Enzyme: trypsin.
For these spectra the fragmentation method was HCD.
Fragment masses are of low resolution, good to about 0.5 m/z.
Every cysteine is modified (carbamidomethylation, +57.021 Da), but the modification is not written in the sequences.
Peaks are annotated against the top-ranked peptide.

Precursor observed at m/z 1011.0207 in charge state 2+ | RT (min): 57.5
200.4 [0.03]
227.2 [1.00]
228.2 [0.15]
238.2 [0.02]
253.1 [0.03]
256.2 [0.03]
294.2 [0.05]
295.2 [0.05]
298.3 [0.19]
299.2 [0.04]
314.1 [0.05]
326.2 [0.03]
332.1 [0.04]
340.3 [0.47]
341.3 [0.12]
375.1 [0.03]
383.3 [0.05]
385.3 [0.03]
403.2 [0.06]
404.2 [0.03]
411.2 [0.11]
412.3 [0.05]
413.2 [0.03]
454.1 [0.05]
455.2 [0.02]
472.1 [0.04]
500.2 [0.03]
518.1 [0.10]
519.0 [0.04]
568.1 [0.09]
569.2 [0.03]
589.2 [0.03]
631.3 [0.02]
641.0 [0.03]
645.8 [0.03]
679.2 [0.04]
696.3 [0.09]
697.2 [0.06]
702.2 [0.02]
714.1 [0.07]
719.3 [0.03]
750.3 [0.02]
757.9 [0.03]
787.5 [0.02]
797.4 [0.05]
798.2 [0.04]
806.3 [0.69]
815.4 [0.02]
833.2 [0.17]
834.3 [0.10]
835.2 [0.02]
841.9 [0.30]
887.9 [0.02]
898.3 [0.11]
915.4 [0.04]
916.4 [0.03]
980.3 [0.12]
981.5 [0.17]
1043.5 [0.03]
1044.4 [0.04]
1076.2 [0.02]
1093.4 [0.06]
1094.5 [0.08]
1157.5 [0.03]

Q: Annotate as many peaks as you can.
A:
mz,ion
227.2,b2
294.2,y2
340.3,b3
383.3,a4
411.2,b4
454.1,y3
568.1,y4
569.2,y4 M+1
679.2,y5-17
696.3,y5
806.3,y13^2
815.4,y6-18
833.2,y6
834.3,y6 M+1
841.9,y14^2
898.3,y15^2
980.3,y7
1093.4,y8

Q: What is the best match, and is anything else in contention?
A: IIIAPSFADIFHQNCFK
Estimated confidence: near certain

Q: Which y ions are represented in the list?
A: y2, y3, y4, y5, y6, y7, y8, y13, y14 and y15.

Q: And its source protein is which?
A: 3-isopropylmalate dehydratase small subunit (leuD, P94568), residues 97 to 113.